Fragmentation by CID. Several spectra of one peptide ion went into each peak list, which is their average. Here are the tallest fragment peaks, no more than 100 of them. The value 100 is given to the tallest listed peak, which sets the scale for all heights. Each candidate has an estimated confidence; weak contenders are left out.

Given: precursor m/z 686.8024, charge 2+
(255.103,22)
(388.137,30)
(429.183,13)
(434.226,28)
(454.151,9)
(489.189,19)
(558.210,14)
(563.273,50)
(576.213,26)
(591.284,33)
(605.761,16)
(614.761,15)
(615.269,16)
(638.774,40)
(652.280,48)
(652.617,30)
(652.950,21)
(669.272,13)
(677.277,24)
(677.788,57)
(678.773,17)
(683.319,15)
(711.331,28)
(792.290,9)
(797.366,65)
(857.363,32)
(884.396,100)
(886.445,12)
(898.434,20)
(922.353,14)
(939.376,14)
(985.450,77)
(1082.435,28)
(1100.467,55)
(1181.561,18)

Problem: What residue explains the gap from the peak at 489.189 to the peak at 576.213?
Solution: Delta = 87.024; match: serine (S) (residue mass 87.032).

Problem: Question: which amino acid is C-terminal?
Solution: The residue is arginine (R).

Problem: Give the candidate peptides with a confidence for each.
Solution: GSQDTSSFESATR (prob. 99%)

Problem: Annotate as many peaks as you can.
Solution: y4 = 434.226, y5 = 563.273, y7 = 797.366, y8 = 884.396, y9 = 985.450, y10 = 1100.467, y11++ = 614.761, b4 = 388.137, b5 = 489.189, b6 = 576.213, b9 = 939.376, y10-H2O = 1082.435, y11-H2O++ = 605.761, b3-H2O = 255.103, b6-H2O = 558.210, b8-H2O = 792.290, b9-NH3 = 922.353, prec-H2O++ = 677.788, y11++ 13C = 615.269

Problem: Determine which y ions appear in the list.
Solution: y4, y5, y7, y8, y9, y10 and y11.

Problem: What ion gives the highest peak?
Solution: The ion at m/z 884.396 is y8, corresponding to the last 8 residues (SSFESATR), charge 1+.

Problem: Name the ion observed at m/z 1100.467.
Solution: It is y10 at m/z 1100.467: the last 10 residues (DTSSFESATR), charge 1+.

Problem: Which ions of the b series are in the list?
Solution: b4, b5, b6 and b9.